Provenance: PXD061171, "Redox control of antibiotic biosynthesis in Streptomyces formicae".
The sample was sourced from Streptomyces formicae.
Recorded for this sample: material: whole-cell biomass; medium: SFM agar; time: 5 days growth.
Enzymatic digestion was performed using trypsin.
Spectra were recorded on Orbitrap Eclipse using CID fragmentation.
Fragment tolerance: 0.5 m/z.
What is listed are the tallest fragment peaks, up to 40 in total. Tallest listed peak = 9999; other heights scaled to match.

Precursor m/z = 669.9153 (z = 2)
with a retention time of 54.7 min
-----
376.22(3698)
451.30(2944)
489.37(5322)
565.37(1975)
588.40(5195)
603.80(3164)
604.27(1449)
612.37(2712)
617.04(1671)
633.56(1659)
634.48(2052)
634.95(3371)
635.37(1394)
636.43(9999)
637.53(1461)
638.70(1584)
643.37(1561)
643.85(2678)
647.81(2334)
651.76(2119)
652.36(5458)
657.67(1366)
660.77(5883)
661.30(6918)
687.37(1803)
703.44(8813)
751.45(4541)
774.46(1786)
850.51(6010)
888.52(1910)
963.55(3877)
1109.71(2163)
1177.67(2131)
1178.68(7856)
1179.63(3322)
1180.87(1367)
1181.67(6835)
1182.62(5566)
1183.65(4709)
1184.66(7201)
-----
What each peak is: 376.22 [b1], 451.30 [y1], 489.37 [b2], 565.37 [y2], 588.40 [b3], 636.43 [y3], 637.53 [y3 isotope], 661.30 [p-18^2], 703.44 [b4], 751.45 [y4], 774.46 [b5], 850.51 [y5], 888.52 [b6], 963.55 [y6]
ID: [+304.2071]-AIVDANK[+304.2071] (0.99)
Chemical formula: C47[13C]14H105N11[15N]4O17
Intensity explained: 44%
Bonds covered: 6 of 6
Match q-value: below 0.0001
Protein match: Sugar ABC transporter, sugar-binding protein (KY5_1999c, A0A291Q6B2)
Position in protein: 285-291